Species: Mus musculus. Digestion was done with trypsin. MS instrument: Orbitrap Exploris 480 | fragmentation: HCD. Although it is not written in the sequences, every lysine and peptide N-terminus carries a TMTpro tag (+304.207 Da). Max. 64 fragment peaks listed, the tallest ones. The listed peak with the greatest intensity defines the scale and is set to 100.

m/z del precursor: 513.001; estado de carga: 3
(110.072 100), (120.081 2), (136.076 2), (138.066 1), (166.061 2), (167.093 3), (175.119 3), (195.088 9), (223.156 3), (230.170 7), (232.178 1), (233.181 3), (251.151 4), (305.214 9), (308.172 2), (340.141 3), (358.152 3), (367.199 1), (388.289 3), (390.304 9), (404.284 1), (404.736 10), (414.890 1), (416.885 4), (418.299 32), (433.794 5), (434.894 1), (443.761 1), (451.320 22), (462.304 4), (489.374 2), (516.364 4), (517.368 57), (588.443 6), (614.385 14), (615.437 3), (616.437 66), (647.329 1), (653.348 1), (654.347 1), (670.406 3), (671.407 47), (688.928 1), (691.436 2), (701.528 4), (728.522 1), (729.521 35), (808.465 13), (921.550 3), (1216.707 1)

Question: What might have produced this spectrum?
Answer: IVVLHGYK
Match confidence: confident

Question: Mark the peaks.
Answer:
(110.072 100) imm. H, (120.081 2) unassigned, (136.076 2) imm. Y, (138.066 1) unassigned, (166.061 2) unassigned, (167.093 3) internal HG-CO, (175.119 3) unassigned, (195.088 9) internal HG, (223.156 3) internal LH-CO, (230.170 7) unassigned, (232.178 1) unassigned, (233.181 3) unassigned, (251.151 4) internal LH, (305.214 9) whole tag, (308.172 2) internal LHG, (340.141 3) unassigned, (358.152 3) internal HGY, (367.199 1) unassigned, (388.289 3) unassigned, (390.304 9) a1, (404.284 1) unassigned, (404.736 10) y4²⁺, (414.890 1) unassigned, (416.885 4) unassigned, (418.299 32) b1, (433.794 5) b5²⁺, (434.894 1) unassigned, (443.761 1) unassigned, (451.320 22) y1, (462.304 4) b6²⁺, (489.374 2) a2, (516.364 4) unassigned, (517.368 57) b2, (588.443 6) a3, (614.385 14) y2, (615.437 3) unassigned, (616.437 66) b3, (647.329 1) unassigned, (653.348 1) unassigned, (654.347 1) unassigned, (670.406 3) unassigned, (671.407 47) y3, (688.928 1) unassigned, (691.436 2) unassigned, (701.528 4) a4, (728.522 1) unassigned, (729.521 35) b4, (808.465 13) y4, (921.550 3) y5, (1216.707 1) unassigned

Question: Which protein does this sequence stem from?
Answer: Cytochrome P450 2E1 (Cyp2e1, Q05421), residues 77 to 84.

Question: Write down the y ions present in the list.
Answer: y1, y2, y3, y4 and y5.